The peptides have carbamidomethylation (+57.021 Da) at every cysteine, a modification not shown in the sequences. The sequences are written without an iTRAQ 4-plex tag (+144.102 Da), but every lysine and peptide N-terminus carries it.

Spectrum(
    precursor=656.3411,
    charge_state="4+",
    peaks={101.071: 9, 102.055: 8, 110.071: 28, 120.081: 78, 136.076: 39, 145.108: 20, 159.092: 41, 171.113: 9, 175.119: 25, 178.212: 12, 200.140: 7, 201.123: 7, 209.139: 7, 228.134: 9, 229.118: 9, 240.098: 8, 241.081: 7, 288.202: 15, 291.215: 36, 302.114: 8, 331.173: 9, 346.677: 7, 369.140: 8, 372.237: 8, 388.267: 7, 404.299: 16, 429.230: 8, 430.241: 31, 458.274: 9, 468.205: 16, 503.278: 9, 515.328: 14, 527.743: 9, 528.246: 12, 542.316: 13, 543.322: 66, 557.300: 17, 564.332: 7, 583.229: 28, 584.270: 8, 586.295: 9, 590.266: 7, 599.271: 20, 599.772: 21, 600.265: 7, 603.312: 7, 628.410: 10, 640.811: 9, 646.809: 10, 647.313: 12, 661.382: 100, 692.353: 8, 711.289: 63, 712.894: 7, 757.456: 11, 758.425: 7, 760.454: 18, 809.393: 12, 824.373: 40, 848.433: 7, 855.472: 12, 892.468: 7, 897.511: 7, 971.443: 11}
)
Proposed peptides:
- CYDQLFVQWDLLHVPCLK: very strong
PTMs: only the fixed ones
Molecular formula: C116[13C]6H184N28[15N]2O30S2
Calculated monoisotopic mass: 2621.3378 Da
Mass error: -1.0 ppm
Matched intensity: 54%
Backbone bonds with an ion: 12 of 17
Organism: Mus musculus
Precursor neutral mass: 2621.335 Da
Stretches of unproven order: C1-Y2, V7-Q8, W9-L12
Ions assigned: 101.071 (imm(Q)), 110.071 (imm(H)), 120.081 (imm(F)), 136.076 (imm(Y)), 145.108 (cleaved tag), 159.092 (imm(W)), 200.140 (int. VQ-CO), 201.123 (int. DL-CO), 228.134 (int. VQ), 229.118 (int. DL), 291.215 (y1+), 302.114 (int. WD), 404.299 (y2+), 468.205 (b2+), 564.332 (y3+), 583.229 (b3+), 661.382 (y4+), 711.289 (b4+), 712.894 (y10++), 760.454 (y5+), 824.373 (b5+), 897.511 (y6+), 971.443 (b6+)

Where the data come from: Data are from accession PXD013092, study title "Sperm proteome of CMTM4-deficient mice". The sample derives from Mus musculus. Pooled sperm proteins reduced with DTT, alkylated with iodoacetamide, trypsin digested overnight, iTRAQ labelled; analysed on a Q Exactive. Experimental condition: material: sperm; itraq mix: Cmtm4 knockout and wild type. The digesting enzyme was trypsin. The data come from Q Exactive.